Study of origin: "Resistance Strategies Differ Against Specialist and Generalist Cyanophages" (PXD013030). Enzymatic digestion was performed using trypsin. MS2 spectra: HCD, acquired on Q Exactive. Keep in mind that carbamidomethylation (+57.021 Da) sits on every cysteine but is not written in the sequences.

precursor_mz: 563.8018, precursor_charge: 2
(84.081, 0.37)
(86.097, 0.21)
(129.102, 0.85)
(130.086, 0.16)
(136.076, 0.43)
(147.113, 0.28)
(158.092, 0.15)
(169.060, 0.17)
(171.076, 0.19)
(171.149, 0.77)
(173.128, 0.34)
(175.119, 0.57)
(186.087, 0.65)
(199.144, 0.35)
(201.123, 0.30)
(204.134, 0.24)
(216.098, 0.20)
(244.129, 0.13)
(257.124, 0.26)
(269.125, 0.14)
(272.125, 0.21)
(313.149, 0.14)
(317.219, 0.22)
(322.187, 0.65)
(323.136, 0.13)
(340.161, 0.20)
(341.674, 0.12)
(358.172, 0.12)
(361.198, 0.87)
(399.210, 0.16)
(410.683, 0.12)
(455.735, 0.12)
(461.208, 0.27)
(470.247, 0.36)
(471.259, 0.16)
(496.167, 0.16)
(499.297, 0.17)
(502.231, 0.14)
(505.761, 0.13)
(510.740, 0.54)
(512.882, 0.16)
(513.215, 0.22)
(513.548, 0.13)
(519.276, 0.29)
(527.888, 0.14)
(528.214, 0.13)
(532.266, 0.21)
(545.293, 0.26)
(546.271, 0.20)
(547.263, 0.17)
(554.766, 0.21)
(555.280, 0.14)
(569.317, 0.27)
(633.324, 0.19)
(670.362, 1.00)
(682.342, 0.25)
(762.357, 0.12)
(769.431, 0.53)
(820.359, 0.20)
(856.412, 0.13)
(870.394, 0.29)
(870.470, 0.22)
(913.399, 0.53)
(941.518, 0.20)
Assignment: ANATVTVAHSR (99%)
Modified residues: none; Calculated monoisotopic mass: 1125.5891 Da; Explained intensity: 30%; Bonds covered: 8 of 10; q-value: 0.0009; Precursor neutral mass: 1125.589 Da
Interpreted peaks:
175.119	y1
399.210	y3
470.247	y4
569.317	y5
670.362	y6
769.431	y7
870.470	y8
941.518	y9
471.259	y9^2
186.087	b2
257.124	b3
358.172	b4
519.276	y10-18^2
169.060	b2-17
340.161	b4-18
158.092	a2